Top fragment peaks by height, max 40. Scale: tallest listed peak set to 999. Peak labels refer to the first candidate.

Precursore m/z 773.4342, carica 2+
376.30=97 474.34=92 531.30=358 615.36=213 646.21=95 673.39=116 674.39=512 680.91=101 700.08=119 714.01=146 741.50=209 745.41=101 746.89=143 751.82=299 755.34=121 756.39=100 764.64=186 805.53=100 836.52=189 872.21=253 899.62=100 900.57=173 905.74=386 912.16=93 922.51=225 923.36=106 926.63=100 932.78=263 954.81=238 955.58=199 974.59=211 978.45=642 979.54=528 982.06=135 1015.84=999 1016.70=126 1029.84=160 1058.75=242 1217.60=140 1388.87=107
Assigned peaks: 531.30 -> y4 | 646.21 -> y5 | 674.39 -> b4 | 764.64 -> precursor-H2O 2+ | 900.57 -> b6 | 1217.60 -> y10
ID: [TMT6plex]-VTLMLLDQNNR
Probability correct: 90%
Error: -0.6 ppm; Intensity explained: 17%; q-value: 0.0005; Taxon: Homo sapiens; Measured neutral mass: 1544.854 Da; Order taken from the database: T2-M4, Q8-R11

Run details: This one is from Homo sapiens. Sample conditions: fraction: 2. The digest was prepared with trypsin. Measured on Orbitrap Fusion Lumos (CID). MS2 resolution: low (0.5 m/z tolerance).